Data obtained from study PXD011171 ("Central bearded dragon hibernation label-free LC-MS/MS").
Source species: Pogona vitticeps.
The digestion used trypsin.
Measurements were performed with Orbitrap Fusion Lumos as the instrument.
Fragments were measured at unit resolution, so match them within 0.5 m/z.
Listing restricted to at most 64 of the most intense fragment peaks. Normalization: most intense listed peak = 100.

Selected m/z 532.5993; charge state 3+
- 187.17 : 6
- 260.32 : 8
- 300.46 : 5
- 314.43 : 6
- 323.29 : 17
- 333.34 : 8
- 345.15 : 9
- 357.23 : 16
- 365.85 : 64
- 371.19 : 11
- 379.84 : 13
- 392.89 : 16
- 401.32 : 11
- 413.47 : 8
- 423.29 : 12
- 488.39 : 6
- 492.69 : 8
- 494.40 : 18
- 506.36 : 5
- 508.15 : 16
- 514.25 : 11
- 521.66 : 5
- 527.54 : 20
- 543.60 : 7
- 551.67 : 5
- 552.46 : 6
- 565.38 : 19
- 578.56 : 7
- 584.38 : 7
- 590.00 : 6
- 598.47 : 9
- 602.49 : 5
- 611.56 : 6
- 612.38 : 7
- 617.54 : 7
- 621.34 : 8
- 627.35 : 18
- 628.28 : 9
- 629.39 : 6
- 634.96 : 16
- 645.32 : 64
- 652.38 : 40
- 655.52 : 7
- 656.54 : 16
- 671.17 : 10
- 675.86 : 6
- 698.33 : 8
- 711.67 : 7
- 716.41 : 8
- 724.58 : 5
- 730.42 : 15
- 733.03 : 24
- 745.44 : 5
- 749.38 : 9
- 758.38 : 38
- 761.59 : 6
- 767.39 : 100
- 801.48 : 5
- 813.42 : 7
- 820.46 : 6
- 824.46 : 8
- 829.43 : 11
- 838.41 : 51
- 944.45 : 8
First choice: MNRENLADSAAYLK, 0.99
PTMs: none | Chemical formula: C67H110N20O23S | Theoretical neutral mass: 1594.7773 Da | Bonds covered: 10 of 13 | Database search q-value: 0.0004 | Source protein: Reticulon (RTN1, A0ABM5FBZ4) | Location: 501-514 | Species: Pogona vitticeps | Residues whose order the peaks leave open: R3-N5, L13-K14
Peak labels: 260.32 [y2] | 323.29 [b5(2+)] | 379.84 [b6(2+)] | 423.29 [y3] | 494.40 [y4] | 514.25 [b4-17] | 565.38 [y5] | 627.35 [b5-18] | 645.32 [b5] | 652.38 [y6] | 675.86 [y12(2+)] | 716.41 [b13-18(2+)] | 730.42 [a6] | 733.03 [y13(2+)] | 749.38 [y7-18] | 758.38 [b6] | 767.39 [y7] | 820.46 [y8-18] | 829.43 [b7] | 838.41 [y8] | 944.45 [b8]